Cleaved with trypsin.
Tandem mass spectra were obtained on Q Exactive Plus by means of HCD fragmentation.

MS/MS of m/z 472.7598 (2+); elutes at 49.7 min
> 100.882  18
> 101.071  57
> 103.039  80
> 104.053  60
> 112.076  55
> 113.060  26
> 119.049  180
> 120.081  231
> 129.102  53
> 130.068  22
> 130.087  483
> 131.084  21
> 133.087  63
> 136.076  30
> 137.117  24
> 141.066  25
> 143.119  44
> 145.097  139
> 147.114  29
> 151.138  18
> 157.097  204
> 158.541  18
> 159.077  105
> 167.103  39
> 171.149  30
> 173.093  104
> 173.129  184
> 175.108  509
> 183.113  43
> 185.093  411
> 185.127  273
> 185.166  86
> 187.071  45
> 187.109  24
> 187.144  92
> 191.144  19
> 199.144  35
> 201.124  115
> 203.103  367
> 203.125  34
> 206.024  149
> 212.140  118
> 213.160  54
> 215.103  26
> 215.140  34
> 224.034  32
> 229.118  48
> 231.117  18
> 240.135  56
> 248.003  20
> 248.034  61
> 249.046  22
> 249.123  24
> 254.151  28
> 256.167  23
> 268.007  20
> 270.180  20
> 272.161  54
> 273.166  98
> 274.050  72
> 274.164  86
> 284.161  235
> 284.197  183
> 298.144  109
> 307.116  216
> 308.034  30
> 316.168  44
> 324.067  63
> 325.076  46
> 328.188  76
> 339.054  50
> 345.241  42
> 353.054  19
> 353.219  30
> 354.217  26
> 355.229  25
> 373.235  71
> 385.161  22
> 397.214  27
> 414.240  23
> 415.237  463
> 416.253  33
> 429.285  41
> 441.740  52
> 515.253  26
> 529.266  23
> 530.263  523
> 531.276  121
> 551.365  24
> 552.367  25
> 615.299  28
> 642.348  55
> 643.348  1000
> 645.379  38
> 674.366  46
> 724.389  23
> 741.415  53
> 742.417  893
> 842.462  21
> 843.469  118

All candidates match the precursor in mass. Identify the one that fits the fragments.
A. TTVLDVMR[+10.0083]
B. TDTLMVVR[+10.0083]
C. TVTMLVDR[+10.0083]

A, sequence TTVLDVMR[+10.0083].

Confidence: 0.99
Marked peaks:
y5	643.35
y6	742.42
y4	530.26
a2	175.11
y3	415.24
b2-H2O	185.09
b2	203.10
y1	185.13
b3-H2O	284.16
int(TV-CO)	173.13
y7	843.47
int(TV)	201.12
int(VL-CO)	185.17
int(VLD)	328.19
imm M	104.05
int(VL)	213.16
int(LD)	229.12
y2	316.17
int(TV-H2O)	183.11
int(DV)	215.10
int(DV-CO)	187.11
int(VM)	231.12